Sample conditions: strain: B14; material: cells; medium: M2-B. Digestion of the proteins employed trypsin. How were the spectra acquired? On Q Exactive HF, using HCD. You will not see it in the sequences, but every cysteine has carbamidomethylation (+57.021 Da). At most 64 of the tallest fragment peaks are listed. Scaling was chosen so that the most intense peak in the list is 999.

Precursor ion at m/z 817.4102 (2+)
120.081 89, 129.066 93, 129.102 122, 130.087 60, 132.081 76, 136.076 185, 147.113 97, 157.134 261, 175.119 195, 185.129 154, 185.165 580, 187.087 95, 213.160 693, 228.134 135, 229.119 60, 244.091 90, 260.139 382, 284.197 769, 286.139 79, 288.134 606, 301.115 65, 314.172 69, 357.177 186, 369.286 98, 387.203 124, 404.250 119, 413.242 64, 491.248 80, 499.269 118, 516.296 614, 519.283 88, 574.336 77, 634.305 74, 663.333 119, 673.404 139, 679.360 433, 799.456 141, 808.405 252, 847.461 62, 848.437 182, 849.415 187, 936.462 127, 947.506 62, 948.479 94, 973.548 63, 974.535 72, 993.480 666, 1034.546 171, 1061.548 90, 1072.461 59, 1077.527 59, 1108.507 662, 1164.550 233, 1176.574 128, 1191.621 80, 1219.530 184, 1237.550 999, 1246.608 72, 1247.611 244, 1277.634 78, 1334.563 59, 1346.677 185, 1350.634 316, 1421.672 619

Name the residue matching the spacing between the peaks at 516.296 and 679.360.
For a gap of 163.064, the match is tyrosine (Y), with residue mass 163.063.

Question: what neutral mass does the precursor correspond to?
1632.806 Da [(m/z − 1.00728) × 2].

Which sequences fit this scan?
IVAIEDGQEYPMIR (confidence 90%)

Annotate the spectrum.
immonium Y (136.076), int AI-28 (157.134), y1 (175.119), int AI (185.129), a2 (185.165), b2 (213.160), b3 (284.197), int DGQ (301.115), int AIE (314.172), int VAIE (413.242), y4-17 (499.269), y4 (516.296), y5 (679.360), y6 (808.405), y7 (936.462), y8 (993.480), y9 (1108.507), y10-18 (1219.530), y10 (1237.550), y11 (1350.634), y12 (1421.672)

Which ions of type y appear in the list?
y1, y4, y5, y6, y7, y8, y9, y10, y11 and y12.

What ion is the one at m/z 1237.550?
The peak at m/z 1237.550 belongs to y10, i.e. the last 10 residues (EDGQEYPMIR), charge 1+.

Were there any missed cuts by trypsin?
No site was missed.

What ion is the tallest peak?
The peak at m/z 1237.550 is y10: the last 10 residues (EDGQEYPMIR), charge 1+.